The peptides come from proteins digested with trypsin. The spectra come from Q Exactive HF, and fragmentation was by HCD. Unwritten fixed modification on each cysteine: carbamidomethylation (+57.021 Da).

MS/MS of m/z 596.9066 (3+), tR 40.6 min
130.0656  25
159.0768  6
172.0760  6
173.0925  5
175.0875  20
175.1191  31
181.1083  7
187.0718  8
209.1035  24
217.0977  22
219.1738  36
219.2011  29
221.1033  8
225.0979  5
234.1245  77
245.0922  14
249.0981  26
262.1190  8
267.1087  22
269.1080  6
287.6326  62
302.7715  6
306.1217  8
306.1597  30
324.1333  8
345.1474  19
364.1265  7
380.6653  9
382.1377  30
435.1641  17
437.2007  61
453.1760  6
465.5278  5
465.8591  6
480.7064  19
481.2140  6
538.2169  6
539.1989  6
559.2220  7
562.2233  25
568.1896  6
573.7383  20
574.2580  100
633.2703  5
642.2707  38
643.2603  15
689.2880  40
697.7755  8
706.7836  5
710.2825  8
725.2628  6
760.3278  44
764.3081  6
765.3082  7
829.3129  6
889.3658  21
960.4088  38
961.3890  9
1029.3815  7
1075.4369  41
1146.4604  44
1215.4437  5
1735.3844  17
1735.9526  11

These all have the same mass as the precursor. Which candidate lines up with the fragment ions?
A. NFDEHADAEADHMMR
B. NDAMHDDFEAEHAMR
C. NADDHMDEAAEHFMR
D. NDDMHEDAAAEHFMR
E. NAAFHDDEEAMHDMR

A

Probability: 99%
Interpreted peaks:
mz,ion
175.1191,y1 +R
306.1597,y2 +M
437.2007,y3 +M
574.2580,y4 +H
287.6326,y4 2+
689.2880,y5 +D
345.1474,y5 2+
760.3278,y6 +A
380.6653,y6 2+
889.3658,y7 +E
960.4088,y8 +A
480.7064,y8 2+
1075.4369,y9 +D
538.2169,y9 2+
1146.4604,y10 +A
573.7383,y10 2+
642.2707,y11 2+ +H
706.7836,y12 2+ +E
764.3081,y13 2+ +D
262.1190,b2 +NF
829.3129,b7
1029.3815,b9 +AE
1215.4437,b11 +AD
633.2703,y11-H2O 2+
697.7755,y12-H2O 2+
245.0922,b2-NH3
234.1245,a2
159.0768,internal-AD-CO
181.1083,internal-HA-CO
187.0718,internal-AD
209.1035,internal-HA
249.0981,internal-EH-H2O
267.1087,internal-EH
269.1080,internal-HM
324.1333,internal-HAD
364.1265,internal-DEH-H2O
382.1377,internal-DEH
453.1760,internal-DEHA